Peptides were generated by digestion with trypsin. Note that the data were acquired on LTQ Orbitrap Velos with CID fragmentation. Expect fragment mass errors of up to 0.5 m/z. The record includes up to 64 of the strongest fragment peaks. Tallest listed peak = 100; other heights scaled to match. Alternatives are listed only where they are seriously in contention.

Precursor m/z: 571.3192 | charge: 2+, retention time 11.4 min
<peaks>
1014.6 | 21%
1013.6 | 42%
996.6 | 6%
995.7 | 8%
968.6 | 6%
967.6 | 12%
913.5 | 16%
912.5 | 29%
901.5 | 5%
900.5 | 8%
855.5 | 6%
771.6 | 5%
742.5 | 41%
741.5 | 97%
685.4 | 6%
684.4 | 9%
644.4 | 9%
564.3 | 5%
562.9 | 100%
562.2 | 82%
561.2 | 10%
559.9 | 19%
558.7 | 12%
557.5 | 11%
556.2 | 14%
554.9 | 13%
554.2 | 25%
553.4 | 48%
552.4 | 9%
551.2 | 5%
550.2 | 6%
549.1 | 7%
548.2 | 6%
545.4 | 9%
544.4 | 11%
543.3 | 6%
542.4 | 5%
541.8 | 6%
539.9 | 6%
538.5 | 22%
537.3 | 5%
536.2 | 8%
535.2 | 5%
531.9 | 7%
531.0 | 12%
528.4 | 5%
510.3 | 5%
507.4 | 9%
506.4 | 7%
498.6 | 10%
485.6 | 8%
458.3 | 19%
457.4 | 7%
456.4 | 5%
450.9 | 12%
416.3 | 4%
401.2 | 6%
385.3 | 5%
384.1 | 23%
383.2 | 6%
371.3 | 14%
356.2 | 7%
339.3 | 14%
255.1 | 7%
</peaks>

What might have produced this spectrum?
1. KTGNPSVSPVR, probability 99%

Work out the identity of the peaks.
371.3  y3
383.2  b4-H2O
401.2  b4
458.3  y4
507.4  y10++
557.5  y5
562.2  p-H2O++
644.4  y6
684.4  b7
741.5  y7
742.5  y7 iso1
855.5  y8
912.5  y9
913.5  y9 iso1
967.6  b10
968.6  b10 iso1
1013.6  y10
1014.6  y10 iso1

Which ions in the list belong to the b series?
b4, b7 and b10.